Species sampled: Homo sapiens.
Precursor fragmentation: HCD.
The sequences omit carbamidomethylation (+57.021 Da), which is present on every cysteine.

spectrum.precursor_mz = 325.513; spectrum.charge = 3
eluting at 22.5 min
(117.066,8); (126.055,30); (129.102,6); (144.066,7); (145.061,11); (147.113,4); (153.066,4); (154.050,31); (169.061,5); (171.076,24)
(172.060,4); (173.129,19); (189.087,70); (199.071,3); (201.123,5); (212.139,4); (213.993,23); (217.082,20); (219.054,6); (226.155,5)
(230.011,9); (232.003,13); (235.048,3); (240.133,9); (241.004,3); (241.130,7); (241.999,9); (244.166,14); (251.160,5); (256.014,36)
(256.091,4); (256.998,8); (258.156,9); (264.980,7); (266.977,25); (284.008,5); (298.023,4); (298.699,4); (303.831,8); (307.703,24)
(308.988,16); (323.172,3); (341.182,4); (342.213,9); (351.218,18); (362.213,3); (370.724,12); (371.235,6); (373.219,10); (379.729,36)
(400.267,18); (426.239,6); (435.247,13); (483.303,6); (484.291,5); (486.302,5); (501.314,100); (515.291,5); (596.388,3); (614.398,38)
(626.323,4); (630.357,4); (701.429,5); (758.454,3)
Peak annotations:
147.113	y1 +K
244.166	y2 +P
400.267	y3 +R
501.314	y4 +T
251.160	y4^2
614.398	y5 +L
307.703	y5^2
701.429	y6 +S
351.218	y6^2
758.454	y7 +G
379.729	y7^2
217.082	b2 +SE
129.102	y1-H2O
226.155	y2-H2O
483.303	y4-H2O
484.291	y4-NH3
596.388	y5-H2O
298.699	y5-H2O^2
342.213	y6-H2O^2
370.724	y7-H2O^2
435.247	y8-H2O^2
199.071	b2-H2O
256.091	b3-H2O
189.087	a2
117.066	internal GS-CO
145.061	internal GS
173.129	internal SL-CO
201.123	internal SL
258.156	internal TR
Leading candidate: SEGSLTRPK
Probability correct: 99%
Formula: C40H71N13O15
Cleavages seen: 7 of 8
From protein: Complexin-1 (CPLX1, O14810)
Protein positions: 90-98
Protein's organism: Homo sapiens
Measured neutral mass: 973.517 Da
Stretches of unproven order: S1-E2